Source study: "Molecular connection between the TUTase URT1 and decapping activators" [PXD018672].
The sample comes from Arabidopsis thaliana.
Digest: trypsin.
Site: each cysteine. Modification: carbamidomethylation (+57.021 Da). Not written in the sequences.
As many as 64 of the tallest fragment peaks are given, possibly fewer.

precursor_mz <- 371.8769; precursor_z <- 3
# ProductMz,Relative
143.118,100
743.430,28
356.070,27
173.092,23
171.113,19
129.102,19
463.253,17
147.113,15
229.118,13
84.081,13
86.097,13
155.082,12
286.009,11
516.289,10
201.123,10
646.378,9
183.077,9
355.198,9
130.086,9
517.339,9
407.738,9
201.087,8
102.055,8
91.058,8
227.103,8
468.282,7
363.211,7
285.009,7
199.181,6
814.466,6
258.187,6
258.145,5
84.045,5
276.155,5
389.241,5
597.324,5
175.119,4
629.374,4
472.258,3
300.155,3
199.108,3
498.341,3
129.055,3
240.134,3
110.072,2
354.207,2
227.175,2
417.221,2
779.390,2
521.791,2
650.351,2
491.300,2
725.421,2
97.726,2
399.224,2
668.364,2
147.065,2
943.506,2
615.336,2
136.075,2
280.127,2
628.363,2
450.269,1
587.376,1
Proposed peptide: AVENPTLELK
How sure: 0.80
Competing matches: AVENPTLLEK (prob. 0.15)
Precursor neutral mass: 1112.609 Da
Ions assigned, assuming the first: 84.045 (immonium E-H2O), 84.081 (immonium K-NH3), 86.097 (immonium L/I), 102.055 (immonium E), 129.102 (y1-H2O), 130.086 (y1-NH3), 143.118 (a2), 147.113 (y1), 171.113 (b2), 300.155 (b3), 389.241 (y3), 399.224 (y7-NH3++), 407.738 (y7++), 463.253 (y8-H2O++), 472.258 (y8++), 521.791 (y9++), 814.466 (y7), 943.506 (y8)